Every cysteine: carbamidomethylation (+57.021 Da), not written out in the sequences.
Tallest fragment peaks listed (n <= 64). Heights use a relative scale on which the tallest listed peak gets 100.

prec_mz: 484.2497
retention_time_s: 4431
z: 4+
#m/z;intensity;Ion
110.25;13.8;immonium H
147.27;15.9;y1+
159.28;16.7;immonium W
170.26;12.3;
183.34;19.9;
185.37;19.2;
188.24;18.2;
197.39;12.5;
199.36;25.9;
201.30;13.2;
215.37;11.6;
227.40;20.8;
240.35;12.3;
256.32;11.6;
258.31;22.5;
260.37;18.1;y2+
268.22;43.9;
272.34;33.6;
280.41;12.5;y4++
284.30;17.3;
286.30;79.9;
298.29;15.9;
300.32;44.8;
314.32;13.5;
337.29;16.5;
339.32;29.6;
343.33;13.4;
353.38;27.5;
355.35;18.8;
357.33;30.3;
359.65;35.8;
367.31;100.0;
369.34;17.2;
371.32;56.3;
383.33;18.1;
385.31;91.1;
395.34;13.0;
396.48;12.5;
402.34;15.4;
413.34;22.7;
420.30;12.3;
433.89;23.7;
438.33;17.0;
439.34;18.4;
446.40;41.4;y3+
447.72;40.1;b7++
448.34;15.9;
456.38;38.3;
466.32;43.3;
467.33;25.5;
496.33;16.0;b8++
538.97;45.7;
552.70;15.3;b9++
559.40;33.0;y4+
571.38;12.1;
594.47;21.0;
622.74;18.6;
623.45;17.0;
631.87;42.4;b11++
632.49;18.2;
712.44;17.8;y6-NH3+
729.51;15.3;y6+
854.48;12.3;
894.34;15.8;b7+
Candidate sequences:
1. N[+0.9840]AHICHCPITGLIWIK (confidence 95%)
Molecular formula: C87H136N24O22S2
Calculated mass: 1932.9702 Da
Precursor mass error: -0.3 ppm
Share of listed intensity explained: 19%
Bonds covered: 9 of 15
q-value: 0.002
Protein: Putative major capsid protein (SPN3US_0075, G5DEG8)
Protein positions: 703-718
Species: Salmonella phage
Observed mass: 1932.970 Da
Order taken from the database: N1-C7

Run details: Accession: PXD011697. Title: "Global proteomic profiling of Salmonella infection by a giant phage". The biological material was derived from Salmonella phage SPN3US. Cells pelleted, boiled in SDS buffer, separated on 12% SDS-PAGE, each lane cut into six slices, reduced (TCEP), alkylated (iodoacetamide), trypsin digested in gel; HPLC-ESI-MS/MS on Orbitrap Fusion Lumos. Conditions of this sample: material: cells; medium: M9CA medium with glucose. Digestion enzyme: trypsin. The data come from Orbitrap Fusion Lumos. Fragment tolerance: 0.5 m/z.